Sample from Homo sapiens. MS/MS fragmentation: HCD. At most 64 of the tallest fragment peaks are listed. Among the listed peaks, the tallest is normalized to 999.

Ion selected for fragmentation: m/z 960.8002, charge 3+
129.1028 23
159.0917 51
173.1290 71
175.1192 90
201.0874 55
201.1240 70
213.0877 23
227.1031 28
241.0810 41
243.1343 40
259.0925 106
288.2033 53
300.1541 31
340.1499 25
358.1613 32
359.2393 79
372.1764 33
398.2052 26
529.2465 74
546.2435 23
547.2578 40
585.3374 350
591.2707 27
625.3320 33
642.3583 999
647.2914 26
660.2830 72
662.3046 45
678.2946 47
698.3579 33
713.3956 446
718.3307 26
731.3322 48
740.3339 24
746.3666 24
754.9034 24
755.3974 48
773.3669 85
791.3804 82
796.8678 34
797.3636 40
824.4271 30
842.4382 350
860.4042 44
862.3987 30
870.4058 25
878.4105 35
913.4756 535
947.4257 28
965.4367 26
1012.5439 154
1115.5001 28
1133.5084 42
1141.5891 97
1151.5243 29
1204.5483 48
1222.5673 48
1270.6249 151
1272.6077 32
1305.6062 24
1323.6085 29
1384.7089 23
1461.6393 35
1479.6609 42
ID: SLGTGMMLSSWATSSIEEVAEAGPEALR
Confidence in the match: almost certain
PTMs: none
Molecular formula: C122H198N32O44S2
Calculated monoisotopic mass: 2879.3681 Da
Matched intensity: 88%
Bonds covered: 20 of 27
Source protein: 2-Hydroxyacid oxidase 1 (HAO1, Q9UJM8)
Protein's organism: Homo sapiens
Observed mass: 2879.379 Da
Peak assignments: imm(W) at 159.0917; a2 at 173.1290; y1 at 175.1192; int. AE at 201.0874; b2 at 201.1240; int. PE at 227.1031; int. EE-H2O at 241.0810; int. IE at 243.1343; int. EE at 259.0925; y2 at 288.2033; int. EVA at 300.1541; int. EEV-H2O at 340.1499; int. EEV at 358.1613; y3 at 359.2393; int. IEE at 372.1764; b5-H2O at 398.2052; b6-H2O at 529.2465; b6 at 547.2578; y5 at 585.3374; y6-NH3 at 625.3320; y6 at 642.3583; b7-H2O at 660.2830; b7 at 678.2946; y7 at 713.3956; b8-H2O at 773.3669; b8 at 791.3804; y8-H2O at 824.4271; y8 at 842.4382; b9-H2O at 860.4042; b9 at 878.4105; y9 at 913.4756; b10-H2O at 947.4257; b10 at 965.4367; y10 at 1012.5439; b11-H2O at 1133.5084; y11 at 1141.5891; b11 at 1151.5243; b12-H2O at 1204.5483; b12 at 1222.5673; y12 at 1270.6249; b13-H2O at 1305.6062; b13 at 1323.6085; b15-H2O at 1479.6609